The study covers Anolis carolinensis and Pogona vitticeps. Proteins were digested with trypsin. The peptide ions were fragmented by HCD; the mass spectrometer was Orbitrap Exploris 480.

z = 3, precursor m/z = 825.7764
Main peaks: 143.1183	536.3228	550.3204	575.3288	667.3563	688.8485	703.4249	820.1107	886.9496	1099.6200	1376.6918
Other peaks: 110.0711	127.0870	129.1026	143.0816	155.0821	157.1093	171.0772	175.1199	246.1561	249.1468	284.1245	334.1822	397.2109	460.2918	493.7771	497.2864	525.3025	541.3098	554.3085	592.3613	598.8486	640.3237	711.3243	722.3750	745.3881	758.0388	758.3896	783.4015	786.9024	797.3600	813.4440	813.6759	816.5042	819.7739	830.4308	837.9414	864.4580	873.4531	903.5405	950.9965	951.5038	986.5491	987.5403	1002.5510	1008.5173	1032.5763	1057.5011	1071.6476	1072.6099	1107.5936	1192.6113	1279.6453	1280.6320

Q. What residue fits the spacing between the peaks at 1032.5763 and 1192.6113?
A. It works out to 160.0350, which fits cysteine (C) with carbamidomethylation (residue mass 160.0306).

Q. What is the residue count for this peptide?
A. The peptide has 22 residues.

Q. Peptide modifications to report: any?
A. Yep: carbamidomethylation on C13.

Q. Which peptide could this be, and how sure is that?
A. RYAALKPGELPSC[Carbamidomethyl]ESLKDTIAR - 99%

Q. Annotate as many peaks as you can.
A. 1376.6918 is y12, 688.8485 is y12++, 703.4249 is b6, 550.3204 is b10++, 575.3288 is b5, 886.9496 is b16++, 1099.6200 is b10, 820.1107 is p-NH3+++, 986.5491 is b9, 460.2918 is y4, 903.5405 is y8, 284.1245 is internal-PGE, 397.2109 is internal-PGEL, 1008.5173 is b18++, 745.3881 is y13++, 1279.6453 is y11, 816.5042 is y7, 1032.5763 is y9, 819.7739 is p-H2O+++, 786.9024 is b14++, 175.1199 is y1, 1192.6113 is y10, 493.7771 is b9++, 155.0821 is internal-PG, 143.0816 is internal-AA, 951.5038 is b17++ M+1, 157.1093 is y1-H2O, 598.8486 is b11++, 541.3098 is b10-H2O++, 830.4308 is b15++, 127.0870 is internal-PG-CO, 640.3237 is y11++, 722.3750 is b13++, 246.1561 is y2, 950.9965 is b17++

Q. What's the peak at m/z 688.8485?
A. The m/z 688.8485 peak is y12++, meaning the last 12 residues (PSCESLKDTIAR), charge 2+.

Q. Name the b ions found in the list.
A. b5, b6, b9, b10, b11, b13, b14, b15, b16, b17 and b18.